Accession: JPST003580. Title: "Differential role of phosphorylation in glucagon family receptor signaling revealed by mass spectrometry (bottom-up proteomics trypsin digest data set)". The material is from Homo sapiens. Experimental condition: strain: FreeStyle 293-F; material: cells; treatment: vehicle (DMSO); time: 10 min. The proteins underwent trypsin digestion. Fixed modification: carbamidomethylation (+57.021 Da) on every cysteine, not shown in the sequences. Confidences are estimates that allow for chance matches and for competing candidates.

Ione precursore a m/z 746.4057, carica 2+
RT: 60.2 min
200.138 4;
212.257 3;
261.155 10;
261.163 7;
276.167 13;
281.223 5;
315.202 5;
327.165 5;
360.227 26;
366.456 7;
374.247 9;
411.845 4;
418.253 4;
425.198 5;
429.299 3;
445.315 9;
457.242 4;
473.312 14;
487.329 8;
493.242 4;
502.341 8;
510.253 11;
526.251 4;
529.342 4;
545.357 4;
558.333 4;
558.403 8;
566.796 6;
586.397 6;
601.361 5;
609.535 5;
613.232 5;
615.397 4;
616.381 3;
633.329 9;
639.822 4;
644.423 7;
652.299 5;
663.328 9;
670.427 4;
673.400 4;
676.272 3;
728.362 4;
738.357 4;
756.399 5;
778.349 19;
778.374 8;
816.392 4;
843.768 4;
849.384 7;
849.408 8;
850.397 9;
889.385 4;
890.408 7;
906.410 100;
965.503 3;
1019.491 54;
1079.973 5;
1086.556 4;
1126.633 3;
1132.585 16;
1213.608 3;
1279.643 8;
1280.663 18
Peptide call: VLFLLGADGGCITR
Posterior probability: 99%
Other candidates: n/a
Modifications: only the fixed ones; Elemental formula: C66H110N18O19S; Monoisotopic mass: 1490.7915 Da; Error: +3.6 ppm; Share of listed intensity explained: 57%; Bonds covered: 8 of 13; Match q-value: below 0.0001; Source protein: NADH-ubiquinone oxidoreductase 75 kDa subunit, mitochondrial (NDUFS1, P28331); Organism: Homo sapiens
Peak assignments: y9 (906.410), y10 (1019.491), b3 (360.227), y7 (778.349), y11 (1132.585), b4 (473.312), y2 (276.167), y10²⁺ (510.253), y6 (663.328), a4 (445.315), a5 (558.403), y12 (1279.643), int LFLL (487.329), y8 (849.384), b5 (586.397), y11²⁺ (566.796), y8²⁺ (425.198), y9-NH3 (889.385)